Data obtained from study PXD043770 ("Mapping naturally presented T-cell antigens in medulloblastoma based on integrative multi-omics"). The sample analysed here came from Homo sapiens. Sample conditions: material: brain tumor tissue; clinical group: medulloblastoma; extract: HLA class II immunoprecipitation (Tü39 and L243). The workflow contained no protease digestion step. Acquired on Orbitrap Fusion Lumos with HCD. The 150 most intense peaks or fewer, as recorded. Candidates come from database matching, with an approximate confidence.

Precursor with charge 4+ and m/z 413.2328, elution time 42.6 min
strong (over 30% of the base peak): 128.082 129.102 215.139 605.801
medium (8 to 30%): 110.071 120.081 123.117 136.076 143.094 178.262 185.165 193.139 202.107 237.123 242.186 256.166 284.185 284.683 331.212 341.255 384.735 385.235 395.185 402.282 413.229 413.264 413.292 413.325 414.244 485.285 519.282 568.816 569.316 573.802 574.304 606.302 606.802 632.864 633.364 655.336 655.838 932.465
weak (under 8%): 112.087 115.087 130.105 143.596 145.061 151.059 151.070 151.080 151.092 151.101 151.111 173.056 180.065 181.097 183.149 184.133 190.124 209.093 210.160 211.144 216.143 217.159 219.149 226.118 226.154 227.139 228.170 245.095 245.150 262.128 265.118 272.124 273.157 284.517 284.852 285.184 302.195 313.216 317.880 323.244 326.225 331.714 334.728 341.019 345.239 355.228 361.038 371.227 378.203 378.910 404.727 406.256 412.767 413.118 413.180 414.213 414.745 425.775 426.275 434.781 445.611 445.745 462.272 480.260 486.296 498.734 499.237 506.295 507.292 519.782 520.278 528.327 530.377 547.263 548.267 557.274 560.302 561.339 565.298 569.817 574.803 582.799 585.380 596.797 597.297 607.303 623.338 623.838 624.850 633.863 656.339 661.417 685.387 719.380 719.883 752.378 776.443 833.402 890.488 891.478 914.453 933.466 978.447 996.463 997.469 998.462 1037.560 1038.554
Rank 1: VIKVPMM(+15.99)NSKKYPV
Certainty: 55%
Other candidates: VIKVPM(+15.99)MNSKKYPV (prob. 45%)
Species: Homo sapiens; Neutral mass: 1648.902 Da
Matched peaks, assuming the first: 136.076 is imm(Y); 185.165 is a2; 215.139 is y2; 216.143 is y2 13C; 323.244 is b3-H2O; 341.255 is b3; 378.203 is y3; 506.295 is y4; 557.274 is y9++; 573.802 is y10-CH4SO++; 574.304 is y10-CH4SO++ 13C; 574.803 is y10-CH4SO++ 13C2; 596.797 is y10-H2O++; 597.297 is y10-H2O++ 13C; 605.801 is y10++; 606.302 is y10++ 13C; 606.802 is y10++ 13C2; 607.303 is y10++ 13C3; 623.338 is y11-CH4SO++; 623.838 is y11-CH4SO++ 13C; 655.336 is y11++; 655.838 is y11++ 13C; 656.339 is y11++ 13C2; 719.380 is y12++; 719.883 is y12++ 13C